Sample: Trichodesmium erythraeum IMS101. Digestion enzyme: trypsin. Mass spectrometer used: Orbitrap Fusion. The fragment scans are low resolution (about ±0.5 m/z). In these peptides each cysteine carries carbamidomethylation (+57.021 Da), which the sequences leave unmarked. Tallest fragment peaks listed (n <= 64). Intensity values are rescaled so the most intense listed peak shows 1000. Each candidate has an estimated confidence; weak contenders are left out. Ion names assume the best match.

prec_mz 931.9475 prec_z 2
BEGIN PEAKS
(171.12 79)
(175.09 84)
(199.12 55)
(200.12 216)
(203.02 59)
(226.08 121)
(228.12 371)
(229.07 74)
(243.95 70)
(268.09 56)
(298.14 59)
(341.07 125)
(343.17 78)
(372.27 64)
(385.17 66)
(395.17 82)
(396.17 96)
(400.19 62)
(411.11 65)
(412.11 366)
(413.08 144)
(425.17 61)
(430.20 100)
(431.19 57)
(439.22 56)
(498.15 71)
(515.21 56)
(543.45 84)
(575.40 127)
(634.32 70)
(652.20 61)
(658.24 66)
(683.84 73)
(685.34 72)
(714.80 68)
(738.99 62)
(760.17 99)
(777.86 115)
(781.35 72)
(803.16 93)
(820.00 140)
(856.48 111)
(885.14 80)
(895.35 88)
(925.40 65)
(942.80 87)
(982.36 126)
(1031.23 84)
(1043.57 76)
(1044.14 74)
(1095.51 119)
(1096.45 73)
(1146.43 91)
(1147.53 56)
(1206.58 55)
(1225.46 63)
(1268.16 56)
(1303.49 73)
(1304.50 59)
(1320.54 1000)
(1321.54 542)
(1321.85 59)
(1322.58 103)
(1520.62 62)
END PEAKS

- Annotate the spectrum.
  175.09 is y1 +R, 634.32 is y5, 781.35 is y6 +F, 895.35 is y7 +N, 982.36 is y8 +S, 1095.51 is y9 +L, 1320.54 is y11 +PQ, 1520.62 is y13 +SI, 228.12 is b2 +NL, 343.17 is b3 +D, 430.20 is b4 +S, 543.45 is b5 +I, 400.19 is y3-H2O, 1206.58 is y10-NH3, 1303.49 is y11-NH3, 412.11 is b4-H2O, 200.12 is a2, 515.21 is a5, 1096.45 is y9 isotope, 1304.50 is y11-NH3 isotope, 1321.54 is y11 isotope

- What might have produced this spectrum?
  1. NLDSIPQLSNFSEQDR - 99%

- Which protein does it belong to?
  L-lysine 2,3-aminomutase (Tery_4391, Q10WJ5), residues 17 to 32.

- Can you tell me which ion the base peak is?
  The peak at m/z 1320.54 is y11: the last 11 residues (PQLSNFSEQDR), charge 1+.